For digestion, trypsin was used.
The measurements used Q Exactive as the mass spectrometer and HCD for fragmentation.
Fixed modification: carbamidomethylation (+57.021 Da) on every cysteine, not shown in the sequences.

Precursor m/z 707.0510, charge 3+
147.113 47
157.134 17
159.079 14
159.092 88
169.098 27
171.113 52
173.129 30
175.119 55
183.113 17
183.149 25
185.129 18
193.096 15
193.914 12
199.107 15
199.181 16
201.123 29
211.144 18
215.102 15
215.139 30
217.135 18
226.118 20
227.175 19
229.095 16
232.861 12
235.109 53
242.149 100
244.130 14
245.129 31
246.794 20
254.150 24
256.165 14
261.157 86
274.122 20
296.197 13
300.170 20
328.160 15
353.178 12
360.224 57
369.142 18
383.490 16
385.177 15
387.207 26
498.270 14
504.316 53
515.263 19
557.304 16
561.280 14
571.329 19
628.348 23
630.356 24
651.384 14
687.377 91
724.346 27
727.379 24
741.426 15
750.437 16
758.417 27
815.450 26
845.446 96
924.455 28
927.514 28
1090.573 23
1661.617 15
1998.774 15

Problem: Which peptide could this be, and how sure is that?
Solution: VAALCLLWYALSAGGNVVNK, probability 99%

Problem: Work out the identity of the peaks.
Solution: y_1 (147.113) | int. AL-CO (157.134) | immonium W (159.092) | b_2 (171.113) | int. LS-CO (173.129) | int. LS-H2O (183.113) | int. AL (185.129) | int. LL-CO (199.181) | int. LS (201.123) | int. LL (227.175) | int. GGN (229.095) | int. YA (235.109) | b_3 (242.149) | y_2-NH3 (244.130) | int. AAL (256.165) | y_2 (261.157) | int. LC (274.122) | int. LW (300.170) | int. GGNV (328.160) | y_3 (360.224) | int. LCL (387.207) | b_5 (515.263) | b_6 (628.348) | y_6 (630.356) | y_7 (687.377) | b_7 (741.426) | y_8 (758.417) | y_9 (845.446) | b_8 (927.514) | b_9 (1090.573)

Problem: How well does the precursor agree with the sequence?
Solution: The calculated value is m/z 707.0505, and the resulting error is +0.7 ppm.

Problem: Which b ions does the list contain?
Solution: b2, b3, b5, b6, b7, b8 and b9.

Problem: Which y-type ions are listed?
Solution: y1, y2, y3, y6, y7, y8 and y9.